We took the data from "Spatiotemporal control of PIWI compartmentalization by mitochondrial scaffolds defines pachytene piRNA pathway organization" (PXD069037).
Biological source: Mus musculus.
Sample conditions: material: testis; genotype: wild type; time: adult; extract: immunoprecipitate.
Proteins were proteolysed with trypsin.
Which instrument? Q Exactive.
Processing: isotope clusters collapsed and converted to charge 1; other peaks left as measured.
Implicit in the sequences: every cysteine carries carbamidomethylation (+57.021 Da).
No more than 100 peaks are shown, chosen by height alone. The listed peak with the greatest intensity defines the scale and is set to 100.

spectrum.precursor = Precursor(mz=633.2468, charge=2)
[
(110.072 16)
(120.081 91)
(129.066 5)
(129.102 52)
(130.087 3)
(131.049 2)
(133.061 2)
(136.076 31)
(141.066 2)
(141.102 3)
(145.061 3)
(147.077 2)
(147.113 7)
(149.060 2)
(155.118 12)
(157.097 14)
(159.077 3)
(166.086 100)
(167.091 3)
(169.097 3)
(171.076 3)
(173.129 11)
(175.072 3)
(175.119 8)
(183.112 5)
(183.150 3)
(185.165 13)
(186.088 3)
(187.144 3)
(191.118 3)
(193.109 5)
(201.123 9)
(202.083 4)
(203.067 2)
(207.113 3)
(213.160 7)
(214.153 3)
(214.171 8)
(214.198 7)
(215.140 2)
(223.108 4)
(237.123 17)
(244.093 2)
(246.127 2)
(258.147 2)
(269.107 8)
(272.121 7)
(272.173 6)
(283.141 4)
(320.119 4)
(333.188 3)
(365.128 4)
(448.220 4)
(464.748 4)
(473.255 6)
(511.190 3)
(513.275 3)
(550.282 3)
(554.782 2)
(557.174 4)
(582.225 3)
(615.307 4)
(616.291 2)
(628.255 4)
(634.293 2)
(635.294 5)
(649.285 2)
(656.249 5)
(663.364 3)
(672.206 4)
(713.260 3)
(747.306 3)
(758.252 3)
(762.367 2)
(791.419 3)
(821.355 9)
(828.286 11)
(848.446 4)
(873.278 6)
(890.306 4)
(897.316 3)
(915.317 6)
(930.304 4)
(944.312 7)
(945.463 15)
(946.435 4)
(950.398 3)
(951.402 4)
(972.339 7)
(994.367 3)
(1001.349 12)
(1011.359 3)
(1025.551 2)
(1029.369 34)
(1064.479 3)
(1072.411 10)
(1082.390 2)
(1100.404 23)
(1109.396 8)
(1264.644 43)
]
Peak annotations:
166.086,y1
237.123,y2
747.306,y8
994.367,y10
1109.396,y11
157.097,b2
272.121,b3
656.249,b6
713.260,b7
828.286,b8
915.317,b9
972.339,b10
1029.369,b11
1100.404,b12
897.316,b9-H2O
1011.359,b11-H2O
1082.390,b12-H2O
129.102,a2
1072.411,a12
129.066,internal GA
145.061,internal SG
175.072,internal DS-CO
186.088,internal GGA
202.083,internal SGG
203.067,internal DS
110.072,immonium H
120.081,immonium F
167.091,y1 iso1
Possible peptides: {"GVDSCHGDSGGAF": "99%"}
Modifications: only the fixed ones
Chemical formula: C50H72N16O21S
Mass error: +0.9 ppm
Explained intensity: 53%
Backbone bonds with an ion: 10 of 12
Organism: Mus musculus